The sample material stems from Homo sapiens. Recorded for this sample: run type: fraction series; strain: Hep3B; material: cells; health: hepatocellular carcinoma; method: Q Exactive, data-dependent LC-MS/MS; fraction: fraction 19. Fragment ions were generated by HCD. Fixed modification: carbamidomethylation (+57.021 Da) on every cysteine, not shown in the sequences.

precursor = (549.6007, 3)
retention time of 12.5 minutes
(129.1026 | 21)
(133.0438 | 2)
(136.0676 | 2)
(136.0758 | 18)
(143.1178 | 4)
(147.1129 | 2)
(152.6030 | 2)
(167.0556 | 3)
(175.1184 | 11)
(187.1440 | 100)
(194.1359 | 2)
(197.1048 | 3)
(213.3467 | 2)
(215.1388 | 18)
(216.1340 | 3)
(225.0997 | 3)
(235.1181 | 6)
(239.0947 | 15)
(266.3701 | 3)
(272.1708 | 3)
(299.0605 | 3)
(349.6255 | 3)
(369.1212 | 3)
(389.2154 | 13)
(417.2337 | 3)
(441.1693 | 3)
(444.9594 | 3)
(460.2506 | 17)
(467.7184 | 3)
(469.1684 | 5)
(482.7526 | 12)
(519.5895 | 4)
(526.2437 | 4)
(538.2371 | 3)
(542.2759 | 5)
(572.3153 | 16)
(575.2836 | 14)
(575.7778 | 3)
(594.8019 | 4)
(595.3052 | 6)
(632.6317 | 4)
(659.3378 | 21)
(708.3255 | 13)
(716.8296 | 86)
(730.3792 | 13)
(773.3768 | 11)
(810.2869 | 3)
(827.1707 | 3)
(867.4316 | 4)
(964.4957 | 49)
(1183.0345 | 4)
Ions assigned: 175.12 y1 | 187.14 a2 | 197.10 internal SH-CO | 215.14 b2 | 225.10 internal SH | 235.12 internal HP | 469.17 internal DESH | 482.75 y9^2 | 538.24 b10^2 | 542.28 y10-H2O^2 | 572.32 y5 | 594.80 y11^2 | 659.34 y6 | 708.33 y13-NH3^2 | 716.83 y13^2 | 730.38 y7 | 773.38 y14^2 | 867.43 y8 | 964.50 y9
Proposed peptide: TLDESHPHASPSVNR
Reliability: confident
Not ruled out: none
Molecular formula: C68H107N23O25
Precursor mass error: -0.3 ppm
Backbone bonds with an ion: 9 of 14
Species: Homo sapiens
Stretches of unproven order: D3-E4, S5-H6, P11-N14